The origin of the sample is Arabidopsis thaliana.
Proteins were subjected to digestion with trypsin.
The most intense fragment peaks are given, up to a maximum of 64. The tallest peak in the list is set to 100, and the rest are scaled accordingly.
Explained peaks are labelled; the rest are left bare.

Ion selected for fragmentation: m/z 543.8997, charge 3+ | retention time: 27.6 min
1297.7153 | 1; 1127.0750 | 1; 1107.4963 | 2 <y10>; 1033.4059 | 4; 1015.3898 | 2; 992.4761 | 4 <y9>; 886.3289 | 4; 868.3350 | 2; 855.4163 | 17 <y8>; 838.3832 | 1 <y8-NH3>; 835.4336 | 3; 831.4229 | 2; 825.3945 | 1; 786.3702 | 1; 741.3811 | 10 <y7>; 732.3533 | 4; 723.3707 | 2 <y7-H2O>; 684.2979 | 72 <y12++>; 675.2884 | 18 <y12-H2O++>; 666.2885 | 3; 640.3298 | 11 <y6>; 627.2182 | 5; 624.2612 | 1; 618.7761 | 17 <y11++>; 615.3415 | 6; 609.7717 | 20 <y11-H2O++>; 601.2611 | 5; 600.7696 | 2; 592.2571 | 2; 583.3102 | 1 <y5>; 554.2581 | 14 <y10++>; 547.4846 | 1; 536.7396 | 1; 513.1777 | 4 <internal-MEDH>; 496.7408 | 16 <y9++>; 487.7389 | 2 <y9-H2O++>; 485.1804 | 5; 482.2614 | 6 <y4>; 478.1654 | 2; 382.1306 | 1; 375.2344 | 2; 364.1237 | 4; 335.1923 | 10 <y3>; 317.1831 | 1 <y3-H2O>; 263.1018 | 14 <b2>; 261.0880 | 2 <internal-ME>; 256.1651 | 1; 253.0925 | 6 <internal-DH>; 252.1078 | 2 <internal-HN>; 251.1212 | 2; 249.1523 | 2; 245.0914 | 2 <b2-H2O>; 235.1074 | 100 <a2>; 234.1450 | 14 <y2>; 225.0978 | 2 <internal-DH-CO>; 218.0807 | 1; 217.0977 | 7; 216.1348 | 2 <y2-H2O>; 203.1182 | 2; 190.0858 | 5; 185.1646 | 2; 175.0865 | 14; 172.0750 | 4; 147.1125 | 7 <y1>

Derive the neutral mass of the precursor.
Evaluating 3 × (m/z − 1.00728) gives 1628.677 Da.

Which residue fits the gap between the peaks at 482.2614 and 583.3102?
The gap equals 101.0488 and corresponds to threonine (T), which has a residue mass of 101.0477.

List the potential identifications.
- DFMEDHNTGTFTSK | 0.99

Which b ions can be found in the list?
b2.